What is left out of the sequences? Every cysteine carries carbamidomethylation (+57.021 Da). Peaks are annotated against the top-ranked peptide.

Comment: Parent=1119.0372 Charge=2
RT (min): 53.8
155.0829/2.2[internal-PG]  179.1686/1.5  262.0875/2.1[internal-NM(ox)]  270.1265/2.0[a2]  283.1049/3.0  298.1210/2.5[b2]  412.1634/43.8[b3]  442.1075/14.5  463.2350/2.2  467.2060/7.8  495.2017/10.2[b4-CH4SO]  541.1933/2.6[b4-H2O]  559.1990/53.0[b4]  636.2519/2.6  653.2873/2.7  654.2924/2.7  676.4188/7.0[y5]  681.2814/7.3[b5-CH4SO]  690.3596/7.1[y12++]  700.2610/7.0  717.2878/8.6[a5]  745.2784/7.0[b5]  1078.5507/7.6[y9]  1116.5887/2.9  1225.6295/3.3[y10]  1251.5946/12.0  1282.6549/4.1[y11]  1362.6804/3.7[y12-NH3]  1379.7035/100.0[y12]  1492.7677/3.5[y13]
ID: (pyro)-QWNM(ox)WIPGFGSEEIRPYK
Estimated probability: 0.99
Monoisotopic mass: 2236.0412 Da
Precursor mass error: +8.3 ppm
Matched intensity: 82%
From protein: Transcription initiation factor TFIID subunit 12 (TAF12, Q16514)
Location: 123-140
Taxon: Homo sapiens
Observed mass: 2236.060 Da
Order not shown by the fragments: Q1-W2, G10-E13, I14-K18

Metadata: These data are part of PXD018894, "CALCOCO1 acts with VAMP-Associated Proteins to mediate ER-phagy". organism=Homo sapiens. Experimental condition: strain: Flp-In T-REx HEK293; material: cell lysate; genotype: stable expression of EGFP-CALCOCO1; treatment: bait: EGFP-CALCOCO1; extract: GFP immunoprecipitate. The peptides come from proteins digested with trypsin. Fragmentation: HCD; instrument: Q Exactive.